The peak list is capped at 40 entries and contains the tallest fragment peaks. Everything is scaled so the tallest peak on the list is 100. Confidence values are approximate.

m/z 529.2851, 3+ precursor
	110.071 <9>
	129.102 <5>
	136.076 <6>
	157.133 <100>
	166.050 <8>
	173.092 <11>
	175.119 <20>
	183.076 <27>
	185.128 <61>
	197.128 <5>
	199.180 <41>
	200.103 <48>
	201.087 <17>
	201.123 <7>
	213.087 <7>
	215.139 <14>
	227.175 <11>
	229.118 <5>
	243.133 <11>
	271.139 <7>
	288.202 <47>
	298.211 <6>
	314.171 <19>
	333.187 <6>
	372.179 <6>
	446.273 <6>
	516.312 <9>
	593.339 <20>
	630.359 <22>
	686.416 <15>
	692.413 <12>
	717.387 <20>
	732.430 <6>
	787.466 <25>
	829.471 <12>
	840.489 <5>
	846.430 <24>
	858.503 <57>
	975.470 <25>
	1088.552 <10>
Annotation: a2+ (157.13) | y1+ (175.12) | b2+ (185.13) | b3+ (298.21) | internal LAE (314.17) | y5+ (630.36) | y6+ (717.39) | y7+ (846.43) | y8+ (975.47) | y9+ (1088.55)
Peptide call: ALLAELEESPEKTR
Estimated probability: 99%
Close rivals: n/a
Chemical formula: C68H116N18O25
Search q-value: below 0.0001
Neutral mass: 1584.833 Da
Probably mixed in: AQATGIIDLR [z=2] - b2+ (200.10) | b3+ (271.14) | y2+ (288.20) | y4+ (516.31) | y6+ (686.42) | y7+ (787.47) | y8+ (858.50)

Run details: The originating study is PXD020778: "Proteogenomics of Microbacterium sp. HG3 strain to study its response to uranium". Sample: Microbacterium sp. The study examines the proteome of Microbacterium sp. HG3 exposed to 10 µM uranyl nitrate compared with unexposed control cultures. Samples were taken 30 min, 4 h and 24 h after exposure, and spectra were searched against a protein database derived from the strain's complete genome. Sample conditions: strain: HG3. Proteins were proteolysed with trypsin. Note that the instrument was Q Exactive HF.